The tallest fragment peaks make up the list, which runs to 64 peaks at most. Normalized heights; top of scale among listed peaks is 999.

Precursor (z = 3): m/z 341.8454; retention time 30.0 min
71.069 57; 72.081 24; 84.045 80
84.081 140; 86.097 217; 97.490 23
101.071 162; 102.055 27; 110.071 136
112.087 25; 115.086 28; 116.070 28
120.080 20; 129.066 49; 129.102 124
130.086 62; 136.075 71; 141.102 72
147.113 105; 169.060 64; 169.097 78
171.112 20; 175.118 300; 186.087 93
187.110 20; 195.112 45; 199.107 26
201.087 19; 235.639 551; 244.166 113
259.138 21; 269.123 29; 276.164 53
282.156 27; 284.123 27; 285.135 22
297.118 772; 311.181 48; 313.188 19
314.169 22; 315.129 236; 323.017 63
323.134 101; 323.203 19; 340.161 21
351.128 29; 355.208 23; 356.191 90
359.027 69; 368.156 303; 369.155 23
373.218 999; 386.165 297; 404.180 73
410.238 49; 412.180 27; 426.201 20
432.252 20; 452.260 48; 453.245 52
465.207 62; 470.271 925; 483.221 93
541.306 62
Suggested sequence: EGQAPAPPTR (confidence 0.99)
Modifications: none; Elemental formula: C43H70N14O15; Calculated mass: 1022.5145 Da; Precursor error: -0.1 ppm; Cleavages seen: 7 of 9; Precursor neutral mass: 1022.514 Da
Fragment ions: 373.218: y3; 470.271: y4; 297.118: b3-H2O; 235.639: y4(2+); 368.156: b4-H2O; 175.118: y1; 386.165: b4; 315.129: b3; 101.071: imm Q; 483.221: b5; 186.087: internal GQ; 356.191: y3-NH3; 84.045: imm E-H2O; 169.097: internal AP; 141.102: internal AP-CO; 169.060: b2-H2O; 465.207: b5-H2O; 541.306: y5; 276.164: y2; 453.245: y4-NH3; 452.260: y4-H2O; 195.112: internal PP; 102.055: a1; 199.107: internal PT; 112.087: imm R-NH3; 355.208: y3-H2O; 259.138: y2-NH3; 187.110: y3(2+); 171.112: internal PT-CO

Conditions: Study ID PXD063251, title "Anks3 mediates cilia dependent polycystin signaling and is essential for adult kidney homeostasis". The sample material stems from Mus musculus. The sample: strain: Pkd1 flox/flox; Pax8rtTA; TetOCre; material: primary kidney cell culture; extract: anti-Anks3 immunoprecipitate, 75 kDa gel band. Digestion enzyme: trypsin. Instrument: Q Exactive Plus.